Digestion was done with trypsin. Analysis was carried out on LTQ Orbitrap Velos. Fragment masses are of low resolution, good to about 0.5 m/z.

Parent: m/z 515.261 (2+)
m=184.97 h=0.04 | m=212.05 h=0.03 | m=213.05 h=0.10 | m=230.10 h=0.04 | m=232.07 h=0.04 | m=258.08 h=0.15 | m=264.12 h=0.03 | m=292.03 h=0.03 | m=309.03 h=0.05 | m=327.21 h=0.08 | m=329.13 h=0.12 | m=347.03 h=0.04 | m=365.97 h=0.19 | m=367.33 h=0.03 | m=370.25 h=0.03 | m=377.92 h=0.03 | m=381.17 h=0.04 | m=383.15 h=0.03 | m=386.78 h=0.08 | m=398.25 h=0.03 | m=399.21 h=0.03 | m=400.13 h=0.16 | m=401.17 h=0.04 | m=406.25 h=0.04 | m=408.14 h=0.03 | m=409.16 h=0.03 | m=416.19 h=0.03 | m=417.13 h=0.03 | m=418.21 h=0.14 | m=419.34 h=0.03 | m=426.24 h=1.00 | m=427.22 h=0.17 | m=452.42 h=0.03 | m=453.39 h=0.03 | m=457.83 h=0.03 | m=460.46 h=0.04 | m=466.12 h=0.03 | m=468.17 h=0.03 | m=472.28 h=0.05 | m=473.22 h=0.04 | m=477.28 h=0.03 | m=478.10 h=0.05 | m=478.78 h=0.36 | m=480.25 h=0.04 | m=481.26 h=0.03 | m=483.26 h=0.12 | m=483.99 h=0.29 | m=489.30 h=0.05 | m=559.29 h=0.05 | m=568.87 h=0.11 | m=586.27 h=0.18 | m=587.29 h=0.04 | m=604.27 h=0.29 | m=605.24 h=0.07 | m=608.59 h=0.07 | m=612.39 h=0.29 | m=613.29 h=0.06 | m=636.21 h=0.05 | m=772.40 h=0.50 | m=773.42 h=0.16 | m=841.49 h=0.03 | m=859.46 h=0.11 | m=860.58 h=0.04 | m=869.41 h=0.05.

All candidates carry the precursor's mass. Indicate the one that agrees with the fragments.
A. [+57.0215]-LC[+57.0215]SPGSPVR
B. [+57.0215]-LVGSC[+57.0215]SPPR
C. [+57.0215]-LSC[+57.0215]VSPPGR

Best fit: C
The matched b and y ions number 6 for A, 4 for B and 10 for C.

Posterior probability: 0.85
Interpreted peaks:
  426.24 y4
  772.40 y7
  612.39 y6
  604.27 b5
  586.27 b5-H2O
  427.22 y4 M+1
  400.13 b3-H2O
  773.42 y7 M+1
  258.08 b2
  418.21 b3
  329.13 y3
  859.46 y8
  605.24 b5 M+1
  613.29 y6 M+1
  489.30 a4
  587.29 b5-H2O M+1
  860.58 y8 M+1
  232.07 y2
  230.10 a2
  419.34 b3 M+1
  841.49 y8-H2O